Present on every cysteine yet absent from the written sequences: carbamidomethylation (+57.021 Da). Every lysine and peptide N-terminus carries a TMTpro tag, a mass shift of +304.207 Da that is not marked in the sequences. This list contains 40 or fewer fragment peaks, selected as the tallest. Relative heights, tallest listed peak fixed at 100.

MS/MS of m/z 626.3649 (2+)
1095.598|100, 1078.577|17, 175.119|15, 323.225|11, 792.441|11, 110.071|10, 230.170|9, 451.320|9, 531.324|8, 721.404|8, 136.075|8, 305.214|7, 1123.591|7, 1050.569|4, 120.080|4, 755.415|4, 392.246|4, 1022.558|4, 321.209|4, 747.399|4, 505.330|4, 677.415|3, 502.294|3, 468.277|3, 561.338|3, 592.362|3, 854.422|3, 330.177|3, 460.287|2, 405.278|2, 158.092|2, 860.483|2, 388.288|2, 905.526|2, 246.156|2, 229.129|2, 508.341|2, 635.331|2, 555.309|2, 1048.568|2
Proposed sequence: SLSEAITAR, almost certain
Mods: only the fixed ones; Formula: C47[13C]7H95N13[15N]2O18; Calculated monoisotopic mass: 1250.7155 Da; Explained intensity: 27%; Cleavages seen: 8 of 8; Protein match: Unconventional myosin-IXb (Myo9b, Q9QY06); Location: 470-478; Taxon: Mus musculus; Neutral mass: 1250.715 Da; Peptide ends: one end was not made by the enzyme; Order not fixed by the main ion series: none
Fragment annotation: 158.09 (y1-NH3), 175.12 (y1), 229.13 (y2-NH3), 246.16 (y2), 305.21 (intact tag), 330.18 (y3-NH3), 392.25 (b1), 460.29 (y4), 505.33 (b2), 531.32 (y5), 592.36 (b3), 721.40 (b4), 747.40 (y7), 792.44 (b5), 860.48 (y8), 905.53 (b6)

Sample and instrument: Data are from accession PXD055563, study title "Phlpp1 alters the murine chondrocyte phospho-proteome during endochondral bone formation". This sample is of Mus musculus origin. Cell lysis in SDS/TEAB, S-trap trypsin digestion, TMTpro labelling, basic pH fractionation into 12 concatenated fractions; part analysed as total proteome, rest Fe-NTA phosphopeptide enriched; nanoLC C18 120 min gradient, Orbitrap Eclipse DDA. Conditions of this sample: material: chondrocytes; extract: total protein (unenriched); fraction: 03. Enzymatic digestion was performed using trypsin.